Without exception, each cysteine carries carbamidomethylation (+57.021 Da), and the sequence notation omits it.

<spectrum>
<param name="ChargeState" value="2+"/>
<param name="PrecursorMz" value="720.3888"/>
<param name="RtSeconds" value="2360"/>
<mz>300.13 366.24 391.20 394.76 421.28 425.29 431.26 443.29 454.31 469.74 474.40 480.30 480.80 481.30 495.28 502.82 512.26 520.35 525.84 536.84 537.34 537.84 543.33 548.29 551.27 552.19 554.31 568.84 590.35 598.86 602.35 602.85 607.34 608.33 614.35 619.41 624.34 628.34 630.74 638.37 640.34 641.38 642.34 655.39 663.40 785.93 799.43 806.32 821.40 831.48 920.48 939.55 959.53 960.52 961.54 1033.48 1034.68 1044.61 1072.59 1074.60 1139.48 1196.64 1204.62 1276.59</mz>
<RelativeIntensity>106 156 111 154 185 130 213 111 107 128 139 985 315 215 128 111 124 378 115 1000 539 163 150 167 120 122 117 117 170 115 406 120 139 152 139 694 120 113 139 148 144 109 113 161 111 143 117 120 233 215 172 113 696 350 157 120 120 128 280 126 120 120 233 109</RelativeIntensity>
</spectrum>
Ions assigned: {"y4": 481.30, "y7": 821.40, "y8": 920.48, "y11++": 628.34, "b4": 421.28, "b5": 520.35, "b6": 619.41, "b8": 831.48, "b9": 959.53, "b9++": 480.30, "b10": 1072.59, "b10++": 536.84, "b11++": 602.35, "a10": 1044.61, "b9 M+1": 960.52}
Candidate: IAVHVVPDQLMAF (confidence 99%)
Modified residues: none | Theoretical neutral mass: 1438.7643 Da | Mass error: -0.8 ppm | Bonds covered: 8 of 12 | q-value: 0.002 | Protein match: Macrophage migration inhibitory factor (MIF, P14174) | Organism: Homo sapiens | Order not shown by the fragments: I1-A2, V3-H4, P7-D8, A12-F13

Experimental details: Organism of origin: Homo sapiens. Sample details: material: neural retina; clinical group: healthy (no visual impairment). Peptides were produced with chymotrypsin as the protease. The spectra were recorded on timsTOF Pro 2. Fragment m/z values are accurate only to about 0.5.